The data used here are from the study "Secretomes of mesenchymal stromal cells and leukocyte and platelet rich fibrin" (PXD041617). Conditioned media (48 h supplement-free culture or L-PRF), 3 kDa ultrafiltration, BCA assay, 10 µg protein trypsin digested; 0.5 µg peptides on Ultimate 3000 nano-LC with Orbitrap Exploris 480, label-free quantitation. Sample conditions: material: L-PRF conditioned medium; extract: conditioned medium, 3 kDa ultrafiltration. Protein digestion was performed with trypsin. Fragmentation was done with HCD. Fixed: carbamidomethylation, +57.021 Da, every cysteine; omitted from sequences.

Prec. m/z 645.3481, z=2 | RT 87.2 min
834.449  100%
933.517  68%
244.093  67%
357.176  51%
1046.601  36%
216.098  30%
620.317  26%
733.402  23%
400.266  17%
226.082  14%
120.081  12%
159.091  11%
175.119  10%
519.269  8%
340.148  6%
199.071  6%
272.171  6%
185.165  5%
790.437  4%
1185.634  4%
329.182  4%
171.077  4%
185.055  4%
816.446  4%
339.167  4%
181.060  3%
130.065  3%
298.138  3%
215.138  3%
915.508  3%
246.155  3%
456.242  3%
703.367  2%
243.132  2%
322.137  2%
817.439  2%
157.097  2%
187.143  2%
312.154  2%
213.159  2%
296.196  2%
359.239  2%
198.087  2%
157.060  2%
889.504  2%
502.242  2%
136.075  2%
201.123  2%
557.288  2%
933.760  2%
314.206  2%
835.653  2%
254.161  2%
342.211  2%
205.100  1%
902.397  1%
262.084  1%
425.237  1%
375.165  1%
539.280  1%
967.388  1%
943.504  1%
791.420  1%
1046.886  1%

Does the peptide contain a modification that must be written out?
None to report.

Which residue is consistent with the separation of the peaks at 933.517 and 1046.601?
The gap comes to 113.084. The residue that fits is leucine or isoleucine (L/I), residue mass 113.084.

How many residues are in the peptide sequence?
The peptide is 11 residues long.

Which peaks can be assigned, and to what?
175.119 y1 | 246.155 y2 | 359.239 y3 | 519.269 y4 | 620.317 y5 | 733.402 y6 | 834.449 y7 | 933.517 y8 | 1046.601 y9 | 244.093 b2 | 357.176 b3 | 456.242 b4 | 557.288 b5 | 342.211 y3-NH3 | 502.242 y4-NH3 | 915.508 y8-H2O | 226.082 b2-H2O | 339.167 b3-H2O | 340.148 b3-NH3 | 539.280 b5-H2O | 216.098 a2 | 329.182 a3 | 185.165 LV-CO internal | 187.143 TL-CO internal | 201.123 VT internal | 213.159 LV internal | 215.138 TL internal | 243.132 EL internal | 262.084 TC internal | 296.196 LVT-H2O internal | 314.206 LVT internal

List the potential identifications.
1) NELVTLTCLAR | 0.99

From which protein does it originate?
Immunoglobulin alpha-2 heavy chain (P0DOX2), residues 345 to 355 (not unique: other genes encoding it, 2).

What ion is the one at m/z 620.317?
m/z 620.317 is assigned as y5, that is, the last 5 residues (TCLAR), charge 1+.

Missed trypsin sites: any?
It has none.

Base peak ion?
For m/z 834.449, the assignment is y7: the last 7 residues (TLTCLAR), charge 1+.